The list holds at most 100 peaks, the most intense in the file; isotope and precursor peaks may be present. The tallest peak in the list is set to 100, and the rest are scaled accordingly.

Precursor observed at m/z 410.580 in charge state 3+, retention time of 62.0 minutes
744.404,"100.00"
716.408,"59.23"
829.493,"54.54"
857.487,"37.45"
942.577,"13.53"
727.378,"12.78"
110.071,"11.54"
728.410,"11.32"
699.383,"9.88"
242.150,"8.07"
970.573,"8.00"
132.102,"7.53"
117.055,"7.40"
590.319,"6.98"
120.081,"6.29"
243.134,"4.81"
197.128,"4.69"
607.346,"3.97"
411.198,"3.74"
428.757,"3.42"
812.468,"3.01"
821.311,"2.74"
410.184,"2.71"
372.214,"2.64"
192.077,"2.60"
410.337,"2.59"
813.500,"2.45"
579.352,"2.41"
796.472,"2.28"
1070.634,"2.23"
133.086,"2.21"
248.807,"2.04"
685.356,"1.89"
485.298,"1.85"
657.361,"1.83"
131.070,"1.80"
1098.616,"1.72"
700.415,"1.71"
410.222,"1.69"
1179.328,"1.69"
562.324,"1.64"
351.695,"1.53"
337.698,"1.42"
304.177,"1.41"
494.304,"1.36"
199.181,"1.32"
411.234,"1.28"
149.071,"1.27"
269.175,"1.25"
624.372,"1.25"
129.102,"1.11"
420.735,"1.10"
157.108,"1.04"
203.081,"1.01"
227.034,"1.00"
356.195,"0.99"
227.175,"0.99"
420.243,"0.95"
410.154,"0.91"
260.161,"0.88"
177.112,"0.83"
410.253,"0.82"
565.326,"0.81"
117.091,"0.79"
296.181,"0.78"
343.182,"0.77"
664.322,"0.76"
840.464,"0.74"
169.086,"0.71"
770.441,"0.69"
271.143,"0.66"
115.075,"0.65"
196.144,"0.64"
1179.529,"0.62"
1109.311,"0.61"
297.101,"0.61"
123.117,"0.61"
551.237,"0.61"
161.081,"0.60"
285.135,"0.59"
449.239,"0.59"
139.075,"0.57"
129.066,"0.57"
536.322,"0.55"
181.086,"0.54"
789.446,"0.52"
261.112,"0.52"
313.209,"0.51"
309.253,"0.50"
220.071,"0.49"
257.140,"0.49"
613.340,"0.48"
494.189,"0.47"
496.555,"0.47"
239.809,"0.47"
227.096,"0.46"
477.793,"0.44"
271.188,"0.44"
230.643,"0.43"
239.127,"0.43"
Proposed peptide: RRFFHLIQL
Certainty: high, 99%
Modifications: none
Formula: C59H92N18O11
Theoretical neutral mass: 1228.7193 Da
Explained intensity: 75%
Bond coverage: 7 of 8
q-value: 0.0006
Taxon: Homo sapiens
Order not shown by the fragments: none
Annotation: 110.071 [H immonium] | 120.081 [F immonium] | 132.102 [y1] | 157.108 [b2++] | 199.181 [internal-LI-CO] | 227.175 [internal-LI] | 230.643 [b3++] | 242.150 [y2-H2O] | 243.134 [y2-NH3] | 257.140 [internal-FH-CO] | 260.161 [y2] | 285.135 [internal-FH] | 296.181 [b2-NH3] | 304.177 [b4++] | 313.209 [b2] | 420.243 [b6-H2O++] | 420.735 [b6-NH3++] | 579.352 [a4] | 590.319 [b4-NH3] | 607.346 [b4] | 716.408 [a5] | 727.378 [b5-NH3] | 744.404 [b5] | 829.493 [a6] | 840.464 [b6-NH3] | 857.487 [b6] | 942.577 [a7] | 970.573 [b7]

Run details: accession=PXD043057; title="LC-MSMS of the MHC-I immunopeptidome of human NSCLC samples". Species sampled: Homo sapiens. Sample details: material: lung tumor tissue; clinical group: non-small cell lung carcinoma; extract: MHC class I immunoprecipitation (W6/32), eluted peptides. Enzyme: none (no digestion step). Analysis was carried out on orbitrap.